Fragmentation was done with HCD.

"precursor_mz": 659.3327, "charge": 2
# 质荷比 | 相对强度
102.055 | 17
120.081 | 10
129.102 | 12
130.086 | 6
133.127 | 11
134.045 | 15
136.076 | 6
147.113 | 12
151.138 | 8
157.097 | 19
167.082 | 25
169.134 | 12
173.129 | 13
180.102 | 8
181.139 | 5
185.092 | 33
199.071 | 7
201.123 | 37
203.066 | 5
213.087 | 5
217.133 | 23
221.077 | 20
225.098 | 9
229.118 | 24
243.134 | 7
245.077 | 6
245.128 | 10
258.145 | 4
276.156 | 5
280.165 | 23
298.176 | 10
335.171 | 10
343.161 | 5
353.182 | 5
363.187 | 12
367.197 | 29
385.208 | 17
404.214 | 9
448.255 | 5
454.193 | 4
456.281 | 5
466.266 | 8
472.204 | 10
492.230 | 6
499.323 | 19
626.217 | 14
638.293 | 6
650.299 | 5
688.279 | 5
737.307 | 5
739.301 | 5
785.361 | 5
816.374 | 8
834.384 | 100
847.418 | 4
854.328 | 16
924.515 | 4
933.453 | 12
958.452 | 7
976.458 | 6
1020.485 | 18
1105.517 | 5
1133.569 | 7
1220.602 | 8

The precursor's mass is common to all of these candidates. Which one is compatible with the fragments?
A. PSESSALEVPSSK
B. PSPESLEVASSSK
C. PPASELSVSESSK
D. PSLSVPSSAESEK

Answer: D (PSLSVPSSAESEK).

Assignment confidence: confident, 99%
Assignments: y1 (147.11); y2 (276.16); y3 (363.19); y4 (492.23); y6 (650.30); y8 (834.38); y9 (933.45); y10 (1020.49); y11 (1133.57); y12 (1220.60); b2 (185.09); b3 (298.18); b4 (385.21); y1-H2O (129.10); y1-NH3 (130.09); y2-H2O (258.15); y8-H2O (816.37); b2-H2O (167.08); b3-H2O (280.17); b4-H2O (367.20); b5-H2O (466.27); a2 (157.10); internal SL-CO (173.13); internal SL (201.12); internal PSSA (343.16); internal PSSAE (472.20); E immonium (102.06)